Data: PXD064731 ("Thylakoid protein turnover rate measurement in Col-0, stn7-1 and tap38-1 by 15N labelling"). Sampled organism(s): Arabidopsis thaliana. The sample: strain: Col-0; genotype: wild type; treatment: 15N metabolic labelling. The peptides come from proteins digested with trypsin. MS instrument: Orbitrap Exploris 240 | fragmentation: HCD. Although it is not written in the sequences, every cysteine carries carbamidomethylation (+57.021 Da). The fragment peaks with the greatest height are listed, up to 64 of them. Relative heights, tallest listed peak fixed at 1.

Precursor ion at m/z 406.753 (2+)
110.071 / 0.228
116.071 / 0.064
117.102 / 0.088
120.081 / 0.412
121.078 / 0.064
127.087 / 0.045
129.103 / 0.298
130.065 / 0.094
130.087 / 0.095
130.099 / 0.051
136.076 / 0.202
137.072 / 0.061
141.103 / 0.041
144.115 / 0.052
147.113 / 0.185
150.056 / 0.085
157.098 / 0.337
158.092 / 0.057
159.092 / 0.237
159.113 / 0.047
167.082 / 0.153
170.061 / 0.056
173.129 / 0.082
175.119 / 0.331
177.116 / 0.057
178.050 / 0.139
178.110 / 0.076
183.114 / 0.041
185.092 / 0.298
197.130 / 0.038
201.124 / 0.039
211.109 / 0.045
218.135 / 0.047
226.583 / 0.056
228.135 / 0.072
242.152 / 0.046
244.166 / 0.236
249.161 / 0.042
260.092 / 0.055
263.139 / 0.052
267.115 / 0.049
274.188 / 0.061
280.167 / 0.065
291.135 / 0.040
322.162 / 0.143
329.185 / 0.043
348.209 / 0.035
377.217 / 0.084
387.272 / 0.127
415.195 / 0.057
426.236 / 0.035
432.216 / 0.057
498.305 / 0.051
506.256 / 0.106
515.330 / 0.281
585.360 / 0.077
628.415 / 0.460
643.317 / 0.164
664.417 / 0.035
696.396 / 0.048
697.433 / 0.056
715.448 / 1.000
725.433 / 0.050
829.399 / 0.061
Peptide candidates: {"PSLQIVR": "confident"}
Mods: none
Molecular formula: C36H65N11O10
Calculated mass: 811.4916 Da
Share of listed intensity explained: 45%
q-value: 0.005
From protein: Uncharacterized protein At2g34460, chloroplastic (At2g34460, Q8H124)
Residues: 91-97
Protein's organism: Arabidopsis thaliana
Observed mass: 811.491 Da
Labelled peaks: 157.098 a2 | 158.092 y1-NH3 | 167.082 b2-H2O | 173.129 int SL-CO | 175.119 y1 | 183.114 int SL-H2O | 185.092 b2 | 201.124 int SL | 242.152 int LQ | 274.188 y2 | 280.167 b3-H2O | 329.185 int SLQ | 387.272 y3 | 426.236 b4 | 498.305 y4-NH3 | 515.330 y4 | 628.415 y5 | 697.433 y6-H2O | 715.448 y6